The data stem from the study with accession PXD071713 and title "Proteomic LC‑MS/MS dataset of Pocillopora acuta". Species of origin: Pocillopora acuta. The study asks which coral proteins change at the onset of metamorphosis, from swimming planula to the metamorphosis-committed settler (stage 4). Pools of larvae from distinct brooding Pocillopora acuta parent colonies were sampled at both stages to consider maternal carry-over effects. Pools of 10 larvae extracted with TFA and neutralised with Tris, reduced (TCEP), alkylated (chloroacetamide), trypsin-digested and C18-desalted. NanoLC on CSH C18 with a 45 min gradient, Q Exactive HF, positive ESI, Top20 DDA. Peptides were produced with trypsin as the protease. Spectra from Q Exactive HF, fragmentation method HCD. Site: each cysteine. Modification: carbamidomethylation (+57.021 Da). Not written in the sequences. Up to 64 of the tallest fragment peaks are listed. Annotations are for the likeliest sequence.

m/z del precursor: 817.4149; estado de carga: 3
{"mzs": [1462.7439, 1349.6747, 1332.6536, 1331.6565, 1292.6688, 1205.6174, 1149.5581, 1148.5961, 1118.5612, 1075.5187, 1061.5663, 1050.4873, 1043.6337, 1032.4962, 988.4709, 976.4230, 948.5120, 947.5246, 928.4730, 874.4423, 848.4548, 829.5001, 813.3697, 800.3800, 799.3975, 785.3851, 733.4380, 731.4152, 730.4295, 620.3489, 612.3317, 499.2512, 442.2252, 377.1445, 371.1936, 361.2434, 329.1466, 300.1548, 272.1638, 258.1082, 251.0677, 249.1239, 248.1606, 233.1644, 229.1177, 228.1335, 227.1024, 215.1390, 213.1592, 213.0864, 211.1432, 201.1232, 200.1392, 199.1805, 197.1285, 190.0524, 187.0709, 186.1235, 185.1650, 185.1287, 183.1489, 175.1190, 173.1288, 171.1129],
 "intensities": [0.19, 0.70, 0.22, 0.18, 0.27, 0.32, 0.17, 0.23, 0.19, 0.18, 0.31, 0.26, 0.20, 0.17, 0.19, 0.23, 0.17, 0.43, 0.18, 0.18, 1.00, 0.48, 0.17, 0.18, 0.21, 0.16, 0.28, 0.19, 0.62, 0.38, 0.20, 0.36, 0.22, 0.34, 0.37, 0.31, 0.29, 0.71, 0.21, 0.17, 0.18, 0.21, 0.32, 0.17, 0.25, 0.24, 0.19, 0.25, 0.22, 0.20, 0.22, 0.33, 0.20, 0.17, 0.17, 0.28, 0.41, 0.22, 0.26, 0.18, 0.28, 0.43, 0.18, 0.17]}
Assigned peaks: y(7) = 848.45 | b(3) = 300.15 | y(13) = 1349.67 | y(8) = 947.52 | b(2) = 187.07 | y(5) = 620.35 | b(4) = 371.19 | b(6) = 499.25 | int FND = 377.14 | int DL-CO = 201.12 | y(2) = 248.16 | y(11) = 1205.62 | y(3) = 361.24 | y(9) = 1061.57 | int NVD = 329.15 | y(6) = 733.44 | y(12) = 1292.67 | int VI-CO = 185.17 | int DL = 229.12 | int IT = 215.14 | y(10) = 1148.60 | y(13)-NH3 = 1332.65 | b(5) = 442.23 | int VI = 213.16 | a(3) = 272.16 | b(7) = 612.33 | b(10) = 988.47 | y(14) = 1462.74 | int AI = 185.13 | y(13)-H2O = 1331.66 | int GI = 171.11 | int IT-H2O = 197.13
Best candidate: DAIAAGIFNDLGSGSNVDLCVITK
Estimated confidence: 99%
Could also be: none in contention
Error: +2.8 ppm
From protein: Proteasome subunit beta (pdam_00021523, A0A3M6TSD2)
Residues: 206-229
Order taken from the database: D1-A2, F8-D10, C20-V21, T23-K24